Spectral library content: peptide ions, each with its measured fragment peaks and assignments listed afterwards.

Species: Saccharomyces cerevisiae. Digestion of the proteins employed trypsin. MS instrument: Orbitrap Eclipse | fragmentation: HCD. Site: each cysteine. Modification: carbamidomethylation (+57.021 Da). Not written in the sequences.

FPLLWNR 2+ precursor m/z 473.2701
110.071  236
118.319  282
120.081  4969 imm(F)
126.091  2449
136.076  323
158.093  721 y1-NH3
159.092  277 imm(W)
175.119  8588 y1
181.566  3056
183.150  3636 int. PL-CO
185.166  246
199.181  261
211.145  2579 int. PL
217.134  2071 a2
223.109  414
244.093  200
245.129  1572 b2
253.166  401
254.150  453
255.120  362
272.136  401 y2-NH3
281.161  292
282.146  2732
289.163  585 y2
298.187  206
299.172  1153
324.229  692 int. PLL
328.198  757
331.198  197
345.225  795
352.990  220
358.213  635 b3
370.998  480
381.207  216
395.241  385
396.224  201
397.202  414
399.218  215
399.735  4955 y6²⁺
409.202  649
413.253  363 int. LLW
427.212  1328
431.264  263
437.196  395
438.247  5277
439.230  1223
441.188  258
443.302  273
445.222  216
455.205  471
455.273  7650
456.257  4376
458.216  428 y3-NH3
464.957  808
465.951  251
475.242  4393 y3
488.319  231
541.336  326
555.361  492
571.298  319 y4-NH3
588.326  9096 y4
684.381  330 y5-NH3
701.410  10000 y5
798.462  3692 y6
Match probability: 99%

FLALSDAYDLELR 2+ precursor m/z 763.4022
130.065  1694
136.076  1074 imm(Y)
143.118  1653
157.134  1373 int. LA-CO
159.092  2000
171.077  924
173.093  3054
173.129  2830 int. LS-CO
175.119  1938 y1
181.560  1986
181.571  2605
185.129  1199 int. LA
201.124  2115 int. LS
212.104  860
233.166  6479 a2
254.151  900 int. ALS-H2O
261.160  6826 b2
270.145  773
272.161  1954 int. ALS
284.161  1040
286.177  830
288.204  1150 y2
294.952  804
332.198  5508 b3
371.230  1083
373.173  1348
373.209  801
458.262  1613
512.748  1153
530.331  2106 y4
567.291  917
577.270  771
595.283  1204
602.775  809
611.780  1124
645.359  1169 y5
740.377  961
767.339  1120
808.423  1908 y6
827.409  2214
879.459  3274 y7
881.439  1659 b8
925.422  1019
928.458  5073
952.478  1300
953.414  2261
994.485  3240 y8
1023.515  1720
1024.505  1533
1041.542  4612
1052.481  2393
1054.466  1167
1081.519  10000 y9
1125.500  817
1135.519  1427
1136.594  1184
1146.622  798
1153.528  1265
1194.602  4788 y10
1204.542  1241
1222.556  2642
1240.568  1271
1265.639  7900 y11
1353.646  880
Match probability: 99%